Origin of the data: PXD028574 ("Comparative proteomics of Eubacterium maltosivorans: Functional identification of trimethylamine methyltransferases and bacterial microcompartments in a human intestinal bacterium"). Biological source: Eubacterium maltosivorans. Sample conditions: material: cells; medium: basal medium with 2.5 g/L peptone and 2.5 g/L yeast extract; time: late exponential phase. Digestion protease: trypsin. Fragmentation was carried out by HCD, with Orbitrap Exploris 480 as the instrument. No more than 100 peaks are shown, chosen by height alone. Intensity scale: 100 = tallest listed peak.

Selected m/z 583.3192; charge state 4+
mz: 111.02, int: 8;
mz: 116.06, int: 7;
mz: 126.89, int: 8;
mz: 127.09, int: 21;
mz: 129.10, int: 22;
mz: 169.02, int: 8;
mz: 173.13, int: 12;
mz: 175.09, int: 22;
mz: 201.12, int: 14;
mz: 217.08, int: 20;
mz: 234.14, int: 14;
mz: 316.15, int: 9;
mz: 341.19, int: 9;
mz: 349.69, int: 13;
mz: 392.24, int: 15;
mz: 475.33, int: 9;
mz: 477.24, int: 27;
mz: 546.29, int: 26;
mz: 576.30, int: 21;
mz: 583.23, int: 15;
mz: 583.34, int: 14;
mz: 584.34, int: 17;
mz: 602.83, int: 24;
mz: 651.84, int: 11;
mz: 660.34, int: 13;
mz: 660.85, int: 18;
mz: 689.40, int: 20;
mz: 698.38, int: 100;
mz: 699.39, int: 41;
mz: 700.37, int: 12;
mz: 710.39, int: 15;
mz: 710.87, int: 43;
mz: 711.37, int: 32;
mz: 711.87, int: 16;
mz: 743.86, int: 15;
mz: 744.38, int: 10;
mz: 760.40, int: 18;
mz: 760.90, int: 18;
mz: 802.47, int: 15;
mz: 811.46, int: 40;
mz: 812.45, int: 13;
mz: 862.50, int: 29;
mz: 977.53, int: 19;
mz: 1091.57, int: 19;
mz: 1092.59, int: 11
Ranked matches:
1) LGDKVNAIVTDLNDGSGSVKLSK: 0.90
Modifications: none; Mass error: -0.5 ppm; Bond coverage: 10 of 22; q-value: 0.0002; Protein: 4-hydroxy-3-methylbut-2-enyl diphosphate reductase (ispH, A0A2A5TA71); Species: Eubacterium maltosivorans; Observed mass: 2329.248 Da; Stretches of unproven order: L1-A7, G15-V19, K20-L21, S22-K23
Explained peaks: {"234.14": "y2", "475.33": "y4", "862.50": "y9", "977.53": "y10", "1091.57": "y11", "546.29": "y11^2+", "602.83": "y12^2+", "660.34": "y13^2+", "710.87": "y14^2+", "760.40": "y15^2+", "698.38": "b7", "349.69": "b7^2+", "811.46": "b8", "129.10": "y1-H2O", "651.84": "y13-NH3^2+", "173.13": "VT-CO internal", "201.12": "VT internal", "217.08": "TD internal", "660.85": "y13^2+ isotope", "699.39": "b7 isotope", "711.37": "y14^2+ isotope", "711.87": "y14^2+ 2nd isotope", "760.90": "y15^2+ isotope"}